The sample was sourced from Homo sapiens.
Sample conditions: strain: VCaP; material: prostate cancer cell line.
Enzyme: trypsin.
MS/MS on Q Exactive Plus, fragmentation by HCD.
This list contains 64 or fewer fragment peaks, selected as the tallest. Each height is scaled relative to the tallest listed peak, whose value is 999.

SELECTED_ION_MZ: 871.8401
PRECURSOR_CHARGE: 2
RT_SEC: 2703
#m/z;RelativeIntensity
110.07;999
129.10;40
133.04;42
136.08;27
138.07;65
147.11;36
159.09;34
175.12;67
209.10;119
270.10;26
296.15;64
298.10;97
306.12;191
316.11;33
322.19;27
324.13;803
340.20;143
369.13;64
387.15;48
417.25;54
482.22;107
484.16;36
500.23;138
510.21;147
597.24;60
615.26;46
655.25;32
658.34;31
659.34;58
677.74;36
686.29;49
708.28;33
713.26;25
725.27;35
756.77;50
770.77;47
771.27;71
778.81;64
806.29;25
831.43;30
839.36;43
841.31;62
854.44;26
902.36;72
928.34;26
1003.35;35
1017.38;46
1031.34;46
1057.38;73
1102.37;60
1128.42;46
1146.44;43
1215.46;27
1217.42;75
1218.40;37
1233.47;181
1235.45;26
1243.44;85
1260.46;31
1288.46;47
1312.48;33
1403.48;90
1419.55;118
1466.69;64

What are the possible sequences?
1) DAHWSEDSEADC(cam)HAL (0.99)

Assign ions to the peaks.
  340.20 y3
  500.23 y4
  615.26 y5
  686.29 y6
  902.36 y8
  1017.38 y9
  1146.44 y10
  1233.47 y11
  1419.55 y12
  778.81 y13++
  324.13 b3
  510.21 b4
  597.24 b5
  841.31 b7
  928.34 b8
  1057.38 b9
  1128.42 b10
  1243.44 b11
  1403.48 b12
  770.77 b13++
  806.29 b14++
  322.19 y3-H2O
  482.22 y4-H2O
  1215.46 y11-H2O
  306.12 b3-H2O
  708.28 b6-H2O
  209.10 int. AH
  270.10 int. C(cam)H-CO
  298.10 int. C(cam)H
  316.11 int. EAD
  369.13 int. C(cam)HA
  484.16 int. ADC(cam)H
  110.07 imm(H)
  133.04 imm(C(cam))
  159.09 imm(W)
  771.27 b13++ isotope

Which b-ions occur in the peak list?
b3, b4, b5, b7, b8, b9, b10, b11, b12, b13 and b14.